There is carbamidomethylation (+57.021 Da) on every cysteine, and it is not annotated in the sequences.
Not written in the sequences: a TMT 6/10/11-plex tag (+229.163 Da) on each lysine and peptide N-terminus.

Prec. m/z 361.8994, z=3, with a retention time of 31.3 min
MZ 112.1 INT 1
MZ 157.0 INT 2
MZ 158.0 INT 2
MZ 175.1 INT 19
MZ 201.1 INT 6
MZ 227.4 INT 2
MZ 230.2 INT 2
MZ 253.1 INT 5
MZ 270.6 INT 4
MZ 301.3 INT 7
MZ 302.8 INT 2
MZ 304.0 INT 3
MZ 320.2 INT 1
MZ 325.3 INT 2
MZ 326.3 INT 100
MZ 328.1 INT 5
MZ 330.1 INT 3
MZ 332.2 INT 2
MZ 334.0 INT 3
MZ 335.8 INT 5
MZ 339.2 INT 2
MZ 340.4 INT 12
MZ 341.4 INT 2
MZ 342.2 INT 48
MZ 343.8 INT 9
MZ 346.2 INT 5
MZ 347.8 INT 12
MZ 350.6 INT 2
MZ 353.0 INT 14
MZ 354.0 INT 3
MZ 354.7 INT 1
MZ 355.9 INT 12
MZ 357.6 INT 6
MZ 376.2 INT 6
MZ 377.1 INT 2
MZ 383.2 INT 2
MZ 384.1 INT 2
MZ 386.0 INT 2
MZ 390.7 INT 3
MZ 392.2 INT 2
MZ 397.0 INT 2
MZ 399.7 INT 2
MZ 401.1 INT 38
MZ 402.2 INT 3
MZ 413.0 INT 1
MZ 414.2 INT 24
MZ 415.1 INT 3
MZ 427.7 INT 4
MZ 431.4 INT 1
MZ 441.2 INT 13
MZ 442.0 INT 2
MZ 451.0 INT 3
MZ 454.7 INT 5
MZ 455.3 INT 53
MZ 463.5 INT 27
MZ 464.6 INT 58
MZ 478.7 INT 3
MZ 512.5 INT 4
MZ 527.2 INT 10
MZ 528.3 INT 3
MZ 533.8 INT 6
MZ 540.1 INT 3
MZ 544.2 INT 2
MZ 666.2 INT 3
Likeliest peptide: ALLRPER
Confidence: 0.98
Elemental formula: C45[13C]4H87N14[15N]O12
Mass error: +0.0 ppm
Share of listed intensity explained: 37%
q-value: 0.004
Source protein: Testican-3 (Spock3, Q8BKV0)
Position in protein: 232-238
Taxon: Mus musculus
Measured neutral mass: 1082.676 Da
Residues the ladder does not order: none
Peak annotations:
ion	m/z
y1	175.1
y5^2	335.8
b4^2	342.2
p-18^3	355.9
b5^2	390.7
y6^2	392.2
y3	401.1
y3 M+1	402.2
b2	414.2
b2 M+1	415.1
b6^2	455.3
b3	527.2
b3 M+1	528.3

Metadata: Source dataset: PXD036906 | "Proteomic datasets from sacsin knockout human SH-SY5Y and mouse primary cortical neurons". The sample was obtained from Mus musculus. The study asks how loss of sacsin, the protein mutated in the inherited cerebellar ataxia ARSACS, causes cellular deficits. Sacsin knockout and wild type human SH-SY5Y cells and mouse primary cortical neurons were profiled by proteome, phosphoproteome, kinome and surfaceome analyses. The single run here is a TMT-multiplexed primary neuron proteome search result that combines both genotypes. The enzyme used for digestion was trypsin. Fragmented using CID. Fragment masses are of low resolution, good to about 0.5 m/z.